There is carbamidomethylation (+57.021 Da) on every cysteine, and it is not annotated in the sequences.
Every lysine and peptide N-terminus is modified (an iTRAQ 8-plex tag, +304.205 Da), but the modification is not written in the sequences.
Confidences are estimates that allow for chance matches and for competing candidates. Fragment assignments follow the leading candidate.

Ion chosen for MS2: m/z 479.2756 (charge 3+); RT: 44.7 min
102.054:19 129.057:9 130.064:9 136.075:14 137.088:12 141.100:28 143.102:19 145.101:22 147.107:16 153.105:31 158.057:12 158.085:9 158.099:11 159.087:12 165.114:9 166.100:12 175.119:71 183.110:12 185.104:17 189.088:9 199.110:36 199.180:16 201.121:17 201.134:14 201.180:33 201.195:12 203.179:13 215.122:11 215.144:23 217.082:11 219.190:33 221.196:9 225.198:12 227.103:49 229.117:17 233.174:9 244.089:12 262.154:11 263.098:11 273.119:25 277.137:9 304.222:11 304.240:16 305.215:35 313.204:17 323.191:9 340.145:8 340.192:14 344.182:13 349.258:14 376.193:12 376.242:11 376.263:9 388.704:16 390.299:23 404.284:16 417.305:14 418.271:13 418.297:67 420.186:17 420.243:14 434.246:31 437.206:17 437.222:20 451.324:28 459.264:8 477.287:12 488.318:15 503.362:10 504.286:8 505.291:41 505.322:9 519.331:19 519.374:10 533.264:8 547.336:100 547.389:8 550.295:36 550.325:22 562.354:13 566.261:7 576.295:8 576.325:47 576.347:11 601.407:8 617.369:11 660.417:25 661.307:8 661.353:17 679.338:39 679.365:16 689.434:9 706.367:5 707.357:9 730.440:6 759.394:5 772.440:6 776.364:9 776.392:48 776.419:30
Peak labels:
175.119 → y1+
437.222 → y3+
550.295 → y4+
679.338 → y5+
776.392 → y6+
388.704 → y6++
418.297 → b1+
547.336 → b2+
660.417 → b3+
273.119 → y2-NH3+
420.186 → y3-NH3+
533.264 → y4-NH3+
390.299 → a1+
102.054 → imm E
305.215 → tag ion
Peptide: IELPELFDR - 99%
Modifications: only the fixed ones
Intensity explained: 30%
Backbone bonds with an ion: 7 of 8
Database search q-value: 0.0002

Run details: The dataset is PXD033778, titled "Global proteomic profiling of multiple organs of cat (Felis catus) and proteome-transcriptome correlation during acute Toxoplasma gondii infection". Taxonomy: Felis catus. Conditions of this sample: time: 7 days post-infection. Enzyme: trypsin. Run on TripleTOF 5600.